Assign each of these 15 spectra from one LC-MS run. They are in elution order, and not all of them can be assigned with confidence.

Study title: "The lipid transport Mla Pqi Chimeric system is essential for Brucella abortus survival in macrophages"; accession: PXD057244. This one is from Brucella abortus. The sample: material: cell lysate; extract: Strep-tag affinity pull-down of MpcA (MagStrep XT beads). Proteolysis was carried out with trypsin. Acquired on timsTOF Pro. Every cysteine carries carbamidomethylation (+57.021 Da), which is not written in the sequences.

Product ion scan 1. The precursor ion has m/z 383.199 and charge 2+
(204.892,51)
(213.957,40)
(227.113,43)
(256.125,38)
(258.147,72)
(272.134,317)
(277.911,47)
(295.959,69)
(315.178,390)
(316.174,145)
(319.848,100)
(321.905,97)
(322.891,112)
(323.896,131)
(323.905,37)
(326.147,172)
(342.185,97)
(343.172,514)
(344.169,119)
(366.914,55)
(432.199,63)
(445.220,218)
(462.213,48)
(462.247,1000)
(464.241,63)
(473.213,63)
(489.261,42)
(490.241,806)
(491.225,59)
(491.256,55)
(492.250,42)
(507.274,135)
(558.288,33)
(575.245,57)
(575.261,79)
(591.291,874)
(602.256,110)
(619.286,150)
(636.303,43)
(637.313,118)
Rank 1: unknown

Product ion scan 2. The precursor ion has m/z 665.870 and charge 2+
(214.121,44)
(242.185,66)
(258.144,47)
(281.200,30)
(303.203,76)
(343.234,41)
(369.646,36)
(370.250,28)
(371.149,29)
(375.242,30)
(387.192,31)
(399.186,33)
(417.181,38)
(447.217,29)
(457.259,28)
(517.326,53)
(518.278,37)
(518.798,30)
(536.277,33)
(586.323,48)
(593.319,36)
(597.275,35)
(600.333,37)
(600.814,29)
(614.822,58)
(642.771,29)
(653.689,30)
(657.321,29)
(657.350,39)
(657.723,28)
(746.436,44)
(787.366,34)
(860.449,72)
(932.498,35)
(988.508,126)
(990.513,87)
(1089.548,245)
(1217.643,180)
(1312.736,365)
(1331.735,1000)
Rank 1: LKTGADSAAAAAVGK
Confidence in the match: 90%
Monoisotopic mass: 1329.7252 Da | Cleavages seen: 6 of 14
Ions assigned: 242.185 -> b2; 303.203 -> y3; 343.234 -> b3; 536.277 -> y13-H2O^2; 586.323 -> b6; 600.333 -> y14-H2O^2; 600.814 -> y14-NH3^2; 657.350 -> prec-NH3^2; 860.449 -> y10; 988.508 -> y12; 1089.548 -> y13; 1217.643 -> y14

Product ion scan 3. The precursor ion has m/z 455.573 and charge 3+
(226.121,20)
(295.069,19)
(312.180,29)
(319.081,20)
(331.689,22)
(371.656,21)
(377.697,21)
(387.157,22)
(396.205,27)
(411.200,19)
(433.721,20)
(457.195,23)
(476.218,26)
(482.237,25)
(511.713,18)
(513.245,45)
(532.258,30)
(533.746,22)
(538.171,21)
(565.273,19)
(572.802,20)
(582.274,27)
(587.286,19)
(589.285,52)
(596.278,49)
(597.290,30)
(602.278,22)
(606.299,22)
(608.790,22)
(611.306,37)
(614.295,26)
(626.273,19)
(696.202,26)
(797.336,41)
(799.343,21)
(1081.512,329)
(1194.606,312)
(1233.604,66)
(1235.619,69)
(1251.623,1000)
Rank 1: unidentified

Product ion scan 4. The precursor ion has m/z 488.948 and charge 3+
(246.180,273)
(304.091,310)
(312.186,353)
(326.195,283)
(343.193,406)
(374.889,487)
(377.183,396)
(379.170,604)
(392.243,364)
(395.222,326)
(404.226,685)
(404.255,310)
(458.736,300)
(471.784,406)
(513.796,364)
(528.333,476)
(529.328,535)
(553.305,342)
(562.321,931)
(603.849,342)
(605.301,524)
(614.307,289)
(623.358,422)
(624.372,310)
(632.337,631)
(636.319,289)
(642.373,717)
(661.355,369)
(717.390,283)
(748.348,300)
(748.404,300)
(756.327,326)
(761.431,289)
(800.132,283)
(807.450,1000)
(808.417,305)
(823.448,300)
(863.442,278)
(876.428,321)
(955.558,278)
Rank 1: no peptide assigned

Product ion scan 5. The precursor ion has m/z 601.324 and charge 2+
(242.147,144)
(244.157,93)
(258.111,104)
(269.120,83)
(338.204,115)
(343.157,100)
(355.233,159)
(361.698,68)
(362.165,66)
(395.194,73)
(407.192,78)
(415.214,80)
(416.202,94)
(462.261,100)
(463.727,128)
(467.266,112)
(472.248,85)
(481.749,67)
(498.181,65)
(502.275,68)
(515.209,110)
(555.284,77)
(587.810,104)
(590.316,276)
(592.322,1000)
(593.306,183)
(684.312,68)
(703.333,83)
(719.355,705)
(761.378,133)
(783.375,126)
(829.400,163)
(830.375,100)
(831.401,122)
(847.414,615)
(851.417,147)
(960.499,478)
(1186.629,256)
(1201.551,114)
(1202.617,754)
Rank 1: no reliable match

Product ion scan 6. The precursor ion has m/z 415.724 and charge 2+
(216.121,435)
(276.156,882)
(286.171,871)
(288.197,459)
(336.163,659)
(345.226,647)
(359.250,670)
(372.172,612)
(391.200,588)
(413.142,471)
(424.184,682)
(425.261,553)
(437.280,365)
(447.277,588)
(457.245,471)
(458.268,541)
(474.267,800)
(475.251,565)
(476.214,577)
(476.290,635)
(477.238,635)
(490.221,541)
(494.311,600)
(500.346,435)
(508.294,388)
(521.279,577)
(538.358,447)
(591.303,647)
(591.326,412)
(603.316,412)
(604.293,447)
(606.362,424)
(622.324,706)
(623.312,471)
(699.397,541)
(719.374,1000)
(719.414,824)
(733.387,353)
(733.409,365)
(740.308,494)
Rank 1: no reliable match

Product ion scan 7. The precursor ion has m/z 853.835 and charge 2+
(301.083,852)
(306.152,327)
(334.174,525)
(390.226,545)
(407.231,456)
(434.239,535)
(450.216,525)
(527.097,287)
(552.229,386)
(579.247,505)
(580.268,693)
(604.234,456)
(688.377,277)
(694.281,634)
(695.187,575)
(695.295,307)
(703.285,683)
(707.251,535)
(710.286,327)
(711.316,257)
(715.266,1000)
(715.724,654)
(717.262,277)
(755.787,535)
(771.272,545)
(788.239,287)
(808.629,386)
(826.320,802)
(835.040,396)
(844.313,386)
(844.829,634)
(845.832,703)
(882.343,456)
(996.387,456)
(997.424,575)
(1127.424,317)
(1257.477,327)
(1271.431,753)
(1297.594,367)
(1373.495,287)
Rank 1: no confident match
Part of the spectrum fits: YLGTCDGNMDEGSMR, 2+, precursor 853.34. Ions: 334.174 -> b3; 450.216 -> y4; 694.281 -> y6; 710.286 -> b6; 996.387 -> y9

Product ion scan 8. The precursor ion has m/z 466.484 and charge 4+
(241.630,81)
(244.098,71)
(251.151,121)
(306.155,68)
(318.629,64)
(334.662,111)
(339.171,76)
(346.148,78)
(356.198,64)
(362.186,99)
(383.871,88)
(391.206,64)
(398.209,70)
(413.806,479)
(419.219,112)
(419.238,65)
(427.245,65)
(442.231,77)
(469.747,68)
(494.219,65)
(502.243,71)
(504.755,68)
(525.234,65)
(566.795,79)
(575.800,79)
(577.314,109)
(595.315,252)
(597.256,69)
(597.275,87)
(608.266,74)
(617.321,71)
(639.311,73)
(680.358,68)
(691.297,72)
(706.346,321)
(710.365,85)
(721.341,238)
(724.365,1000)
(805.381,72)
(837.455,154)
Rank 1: GELHCVGATTLEEYRK
Confidence in the match: 90%
Monoisotopic mass: 1861.8992 Da | Cleavages seen: 5 of 15
Ions assigned: 251.151 -> internal-LH; 419.219 -> y6^2; 469.747 -> y7^2; 575.800 -> y10-NH3^2; 577.314 -> y4-H2O; 595.315 -> y4; 597.256 -> b5; 706.346 -> y5-H2O; 724.365 -> y5; 837.455 -> y6

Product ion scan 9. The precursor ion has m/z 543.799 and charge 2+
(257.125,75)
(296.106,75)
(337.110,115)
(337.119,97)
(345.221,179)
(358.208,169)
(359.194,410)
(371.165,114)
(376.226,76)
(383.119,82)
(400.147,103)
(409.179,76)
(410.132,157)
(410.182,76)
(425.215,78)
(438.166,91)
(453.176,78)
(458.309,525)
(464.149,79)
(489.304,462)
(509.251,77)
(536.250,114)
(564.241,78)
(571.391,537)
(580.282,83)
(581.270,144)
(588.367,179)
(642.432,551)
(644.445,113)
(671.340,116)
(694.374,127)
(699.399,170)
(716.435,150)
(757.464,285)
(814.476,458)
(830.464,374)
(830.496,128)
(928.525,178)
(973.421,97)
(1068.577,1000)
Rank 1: no confident match

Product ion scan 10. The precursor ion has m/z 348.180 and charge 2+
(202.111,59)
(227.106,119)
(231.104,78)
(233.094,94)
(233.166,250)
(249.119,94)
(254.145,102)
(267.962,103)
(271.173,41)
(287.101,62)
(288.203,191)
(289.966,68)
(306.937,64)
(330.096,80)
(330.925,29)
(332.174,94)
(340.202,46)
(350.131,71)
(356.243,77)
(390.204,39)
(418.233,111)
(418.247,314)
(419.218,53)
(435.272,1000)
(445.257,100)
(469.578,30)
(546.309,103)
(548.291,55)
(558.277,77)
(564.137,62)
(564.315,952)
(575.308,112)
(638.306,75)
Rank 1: no reliable match

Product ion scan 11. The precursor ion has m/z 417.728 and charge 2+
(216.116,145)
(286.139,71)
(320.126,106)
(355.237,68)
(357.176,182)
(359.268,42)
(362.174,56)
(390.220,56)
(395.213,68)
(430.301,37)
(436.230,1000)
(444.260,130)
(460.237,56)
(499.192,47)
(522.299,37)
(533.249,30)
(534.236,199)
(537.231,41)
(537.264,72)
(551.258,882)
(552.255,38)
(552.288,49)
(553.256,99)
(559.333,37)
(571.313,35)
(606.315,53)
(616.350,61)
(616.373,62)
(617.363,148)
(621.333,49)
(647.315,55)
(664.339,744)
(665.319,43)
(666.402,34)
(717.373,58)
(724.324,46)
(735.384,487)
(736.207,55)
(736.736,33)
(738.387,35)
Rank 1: unassigned

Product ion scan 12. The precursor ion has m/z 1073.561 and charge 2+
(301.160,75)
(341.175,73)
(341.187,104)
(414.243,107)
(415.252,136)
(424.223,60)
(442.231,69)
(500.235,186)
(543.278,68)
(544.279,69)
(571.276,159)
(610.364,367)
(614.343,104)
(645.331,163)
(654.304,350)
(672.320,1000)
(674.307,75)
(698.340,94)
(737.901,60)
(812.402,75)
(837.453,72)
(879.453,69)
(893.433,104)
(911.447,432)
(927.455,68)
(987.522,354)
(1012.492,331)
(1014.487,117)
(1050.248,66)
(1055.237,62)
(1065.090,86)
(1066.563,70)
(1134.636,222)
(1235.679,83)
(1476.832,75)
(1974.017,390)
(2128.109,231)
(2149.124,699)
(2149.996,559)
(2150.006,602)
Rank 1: no peptide assigned

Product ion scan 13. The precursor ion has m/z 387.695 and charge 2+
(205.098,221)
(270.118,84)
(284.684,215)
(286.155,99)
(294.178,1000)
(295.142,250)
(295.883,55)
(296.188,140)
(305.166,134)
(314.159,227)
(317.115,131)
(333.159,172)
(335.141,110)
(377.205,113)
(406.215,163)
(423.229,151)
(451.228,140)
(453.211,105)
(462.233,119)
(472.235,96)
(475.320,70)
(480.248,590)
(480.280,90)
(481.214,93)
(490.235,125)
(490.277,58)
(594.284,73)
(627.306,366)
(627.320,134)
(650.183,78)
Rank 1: no peptide assigned

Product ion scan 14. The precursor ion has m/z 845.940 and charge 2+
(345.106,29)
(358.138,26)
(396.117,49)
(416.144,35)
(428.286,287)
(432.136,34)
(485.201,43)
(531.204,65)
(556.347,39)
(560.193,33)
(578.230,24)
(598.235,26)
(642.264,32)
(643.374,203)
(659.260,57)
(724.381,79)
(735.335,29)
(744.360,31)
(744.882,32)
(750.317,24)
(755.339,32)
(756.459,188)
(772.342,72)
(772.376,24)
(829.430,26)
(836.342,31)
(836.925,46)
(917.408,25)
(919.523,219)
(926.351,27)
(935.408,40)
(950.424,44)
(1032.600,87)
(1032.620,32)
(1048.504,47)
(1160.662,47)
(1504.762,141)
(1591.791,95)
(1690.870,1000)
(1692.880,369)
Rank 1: no peptide assigned
Part of the spectrum fits: VSGGNDQLYLSQPLAK, 2+, precursor 845.44. Ions: 428.286 -> y4; 556.347 -> y5; 643.374 -> y6; 756.459 -> y7; 919.523 -> y8; 1160.662 -> y10

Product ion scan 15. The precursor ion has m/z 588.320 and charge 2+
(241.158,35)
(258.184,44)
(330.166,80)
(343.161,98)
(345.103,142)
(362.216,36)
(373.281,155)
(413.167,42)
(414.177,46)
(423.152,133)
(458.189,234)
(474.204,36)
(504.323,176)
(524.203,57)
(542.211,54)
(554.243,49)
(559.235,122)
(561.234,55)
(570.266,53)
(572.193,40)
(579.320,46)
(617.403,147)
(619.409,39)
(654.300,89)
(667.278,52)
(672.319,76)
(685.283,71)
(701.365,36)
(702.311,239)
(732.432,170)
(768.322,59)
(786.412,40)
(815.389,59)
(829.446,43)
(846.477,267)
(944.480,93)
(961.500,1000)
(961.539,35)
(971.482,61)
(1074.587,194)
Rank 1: unidentified